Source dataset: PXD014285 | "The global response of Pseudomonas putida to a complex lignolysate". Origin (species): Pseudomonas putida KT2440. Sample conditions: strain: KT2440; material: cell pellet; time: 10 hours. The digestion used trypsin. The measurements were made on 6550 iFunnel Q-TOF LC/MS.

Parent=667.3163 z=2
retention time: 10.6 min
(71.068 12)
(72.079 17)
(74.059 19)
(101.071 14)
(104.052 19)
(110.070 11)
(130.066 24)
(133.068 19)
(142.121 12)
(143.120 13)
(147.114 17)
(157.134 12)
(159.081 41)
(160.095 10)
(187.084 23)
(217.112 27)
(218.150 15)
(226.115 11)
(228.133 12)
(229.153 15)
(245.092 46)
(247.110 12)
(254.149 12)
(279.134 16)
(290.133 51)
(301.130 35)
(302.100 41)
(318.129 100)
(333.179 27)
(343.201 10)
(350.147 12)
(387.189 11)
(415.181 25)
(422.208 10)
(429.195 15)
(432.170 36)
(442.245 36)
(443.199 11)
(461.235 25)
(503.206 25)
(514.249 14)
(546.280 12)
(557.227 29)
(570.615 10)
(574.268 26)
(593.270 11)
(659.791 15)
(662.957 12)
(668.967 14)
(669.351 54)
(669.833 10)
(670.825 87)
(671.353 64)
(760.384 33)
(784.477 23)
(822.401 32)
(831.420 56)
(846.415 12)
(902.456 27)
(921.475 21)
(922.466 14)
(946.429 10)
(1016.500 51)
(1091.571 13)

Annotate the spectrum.
imm(Q): 101.071
imm(M): 104.052
y1: 147.114
y2: 218.150
a2: 290.133
b2: 318.129
y3: 333.179
b3: 432.170
y4: 461.235
b4: 503.206
y7: 760.384
y8: 831.420
y9: 902.456
y10: 1016.500

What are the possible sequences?
MWNAAGELQDAK
Conf.: 0.90

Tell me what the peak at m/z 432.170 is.
m/z 432.170 represents b3, namely the first 3 residues (MWN), charge 1+.

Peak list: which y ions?
y1, y2, y3, y4, y7, y8, y9 and y10.

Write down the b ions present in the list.
b2, b3 and b4.